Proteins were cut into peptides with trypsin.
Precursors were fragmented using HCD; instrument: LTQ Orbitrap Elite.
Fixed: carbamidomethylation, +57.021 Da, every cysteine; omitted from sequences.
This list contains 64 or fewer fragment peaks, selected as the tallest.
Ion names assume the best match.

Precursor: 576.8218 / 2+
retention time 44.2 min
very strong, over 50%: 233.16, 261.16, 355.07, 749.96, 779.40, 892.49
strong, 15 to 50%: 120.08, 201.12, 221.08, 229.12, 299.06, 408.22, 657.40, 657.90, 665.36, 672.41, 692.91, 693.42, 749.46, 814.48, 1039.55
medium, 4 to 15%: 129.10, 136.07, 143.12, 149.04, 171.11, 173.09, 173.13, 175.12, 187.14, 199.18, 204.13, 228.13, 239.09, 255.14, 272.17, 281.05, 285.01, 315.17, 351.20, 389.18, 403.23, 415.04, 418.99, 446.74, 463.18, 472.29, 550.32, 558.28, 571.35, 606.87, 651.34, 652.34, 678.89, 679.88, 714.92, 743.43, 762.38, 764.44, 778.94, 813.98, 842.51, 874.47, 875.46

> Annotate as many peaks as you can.
y2 at 204.13 | y3 at 351.20 | y4 at 408.22 | y7 at 665.36 | y8 at 779.40 | y9 at 892.49 | y9++ at 446.74 | y10 at 1039.55 | b2 at 261.16 | y1-H2O at 129.10 | y8-NH3 at 762.38 | y9-H2O at 874.47 | y9-NH3 at 875.46 | a2 at 233.16 | int GL-CO at 143.12 | int GL at 171.11 | int IN at 228.13 | F immonium at 120.08

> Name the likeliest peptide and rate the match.
LFINSGLGFGK - 0.99

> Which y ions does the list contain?
y2, y3, y4, y7, y8, y9 and y10.

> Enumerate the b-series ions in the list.
b2.

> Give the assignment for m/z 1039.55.
It is y10 at m/z 1039.55: the last 10 residues (FINSGLGFGK), charge 1+.